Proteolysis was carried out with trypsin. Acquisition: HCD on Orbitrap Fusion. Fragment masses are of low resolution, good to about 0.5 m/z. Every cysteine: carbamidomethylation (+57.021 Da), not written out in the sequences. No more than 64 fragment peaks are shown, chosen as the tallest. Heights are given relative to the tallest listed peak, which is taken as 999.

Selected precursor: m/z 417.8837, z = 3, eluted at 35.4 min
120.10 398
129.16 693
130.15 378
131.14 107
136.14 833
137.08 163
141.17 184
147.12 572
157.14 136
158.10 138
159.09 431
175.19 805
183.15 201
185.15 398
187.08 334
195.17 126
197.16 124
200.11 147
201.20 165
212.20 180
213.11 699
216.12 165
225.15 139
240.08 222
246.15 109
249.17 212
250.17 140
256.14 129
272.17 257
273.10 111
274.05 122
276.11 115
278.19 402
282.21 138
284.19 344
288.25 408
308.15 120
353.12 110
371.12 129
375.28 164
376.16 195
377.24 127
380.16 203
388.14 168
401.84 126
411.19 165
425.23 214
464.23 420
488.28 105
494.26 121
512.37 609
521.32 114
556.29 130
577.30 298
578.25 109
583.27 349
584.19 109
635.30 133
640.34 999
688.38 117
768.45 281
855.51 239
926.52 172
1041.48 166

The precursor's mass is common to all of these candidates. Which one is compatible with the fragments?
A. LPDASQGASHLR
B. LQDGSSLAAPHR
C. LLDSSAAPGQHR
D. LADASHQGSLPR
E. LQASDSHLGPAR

Candidate A, LPDASQGASHLR.

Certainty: 99%
Annotation: y6 = 640.34, y1 = 175.19, y3^2 = 213.11, y4 = 512.37, y9^2 = 464.23, y2 = 288.25, y5 = 583.27, y7 = 768.45, y8 = 855.51, y3 = 425.23, a2 = 183.15, y9 = 926.52, y10 = 1041.48, y1-NH3 = 158.10, y1-H2O = 157.14, y10^2 = 521.32, y5 isotope = 584.19